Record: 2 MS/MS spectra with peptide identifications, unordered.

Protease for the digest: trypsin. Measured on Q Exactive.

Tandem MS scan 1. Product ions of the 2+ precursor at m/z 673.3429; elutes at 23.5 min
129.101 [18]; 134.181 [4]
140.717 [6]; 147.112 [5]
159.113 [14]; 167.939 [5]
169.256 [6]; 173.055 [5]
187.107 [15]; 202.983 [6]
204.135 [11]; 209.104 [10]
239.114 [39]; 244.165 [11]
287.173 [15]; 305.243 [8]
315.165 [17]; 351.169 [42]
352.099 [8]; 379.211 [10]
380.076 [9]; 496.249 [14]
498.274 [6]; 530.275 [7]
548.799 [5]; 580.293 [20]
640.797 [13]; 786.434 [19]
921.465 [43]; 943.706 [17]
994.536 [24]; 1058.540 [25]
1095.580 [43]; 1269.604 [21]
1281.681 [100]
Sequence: SVTHAN(+0.98)ALTVM(+15.99)GK - 90%
Annotation: 129.101 (y(1)-H2O), 147.112 (y(1)), 159.113 (a(2)), 187.107 (b(2)), 204.135 (y(2)), 287.173 (y(3)-CH4SO), 351.169 (y(3)), 496.249 (b(5)), 580.293 (y(11)++), 786.434 (y(8)-CH4SO), 921.465 (y(9)), 994.536 (y(10)-CH4SO), 1058.540 (y(10)), 1095.580 (y(11)-CH4SO)

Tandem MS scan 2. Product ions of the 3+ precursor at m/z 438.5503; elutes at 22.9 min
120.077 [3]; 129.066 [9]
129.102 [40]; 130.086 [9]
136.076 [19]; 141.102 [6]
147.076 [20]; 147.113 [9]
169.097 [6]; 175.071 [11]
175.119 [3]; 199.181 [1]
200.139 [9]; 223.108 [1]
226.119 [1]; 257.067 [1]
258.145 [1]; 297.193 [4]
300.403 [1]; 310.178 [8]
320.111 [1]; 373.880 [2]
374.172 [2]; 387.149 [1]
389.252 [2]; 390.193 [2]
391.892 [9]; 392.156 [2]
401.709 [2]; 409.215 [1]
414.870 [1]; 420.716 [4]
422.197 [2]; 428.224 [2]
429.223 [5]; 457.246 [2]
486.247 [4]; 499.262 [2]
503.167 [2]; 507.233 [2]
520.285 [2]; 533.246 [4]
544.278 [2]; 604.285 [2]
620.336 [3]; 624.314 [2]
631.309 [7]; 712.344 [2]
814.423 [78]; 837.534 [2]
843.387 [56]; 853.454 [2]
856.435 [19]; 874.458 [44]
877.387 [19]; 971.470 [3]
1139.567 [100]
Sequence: SSPAKPDSSFYK - 99%
Annotation: 129.102 (y(1)-H2O), 130.086 (y(1)-NH3), 136.076 (imm(Y)), 141.102 (internal PA-CO), 147.076 (a(2)), 147.113 (y(1)), 169.097 (internal PA), 175.071 (b(2)), 200.139 (internal AK), 297.193 (internal PAK), 310.178 (y(2)), 387.149 (internal PDSS), 422.197 (y(7)++), 457.246 (y(3)), 486.247 (y(8)++), 544.278 (y(4)), 631.309 (y(5)), 843.387 (y(7)), 1139.567 (y(10))